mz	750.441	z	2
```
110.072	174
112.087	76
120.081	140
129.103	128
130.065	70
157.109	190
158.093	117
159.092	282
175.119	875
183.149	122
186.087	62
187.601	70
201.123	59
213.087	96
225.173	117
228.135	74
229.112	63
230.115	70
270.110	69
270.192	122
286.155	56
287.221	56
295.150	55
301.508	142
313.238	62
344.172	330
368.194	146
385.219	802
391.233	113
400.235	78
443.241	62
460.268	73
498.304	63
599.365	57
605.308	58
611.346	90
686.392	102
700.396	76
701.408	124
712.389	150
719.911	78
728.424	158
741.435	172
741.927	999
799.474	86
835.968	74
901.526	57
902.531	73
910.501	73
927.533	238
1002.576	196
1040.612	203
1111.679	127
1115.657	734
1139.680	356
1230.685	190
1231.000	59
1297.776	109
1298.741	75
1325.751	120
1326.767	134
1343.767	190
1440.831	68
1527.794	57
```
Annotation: y1 +R = 175.119; y3 +VW = 460.268; y5 +QL = 701.408; y7 +TV = 901.526; y8 +T = 1002.576; y9 +L = 1115.657; y10 +D = 1230.685; y11 +L = 1343.767; b2 +RL = 270.192; b3 +D = 385.219; b4 +L = 498.304; b6 +TT = 700.396; b7 +V = 799.474; b7++ = 400.235; b8 +Q = 927.533; b9 +L = 1040.612; b10 +V = 1139.680; b11 +W = 1325.751; y1-H2O = 157.109; y1-NH3 = 158.093; y2-NH3 = 344.172; y3-NH3 = 443.241; b3-NH3 = 368.194; b7-H2O++ = 391.233; b8-NH3 = 910.501; a10 = 1111.679; parent-H2O++ = 741.435; parent-NH3++ = 741.927; internal TV = 201.123; internal VQ = 228.135; internal VW = 286.155; imm. R-NH3 = 112.087; imm. W = 159.092
Rank 1: RLDLTTVQLVWR [confident]
Chemical formula: C68H114N20O18
Calculated monoisotopic mass: 1498.8620 Da
Cleavages seen: 11 of 11
Residues the ladder does not order: none

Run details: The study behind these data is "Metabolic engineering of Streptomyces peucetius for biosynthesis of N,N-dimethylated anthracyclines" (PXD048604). Species sampled: Streptomyces peucetius subsp. caesius. Cleaved with trypsin. Acquired on Q Exactive HF with HCD.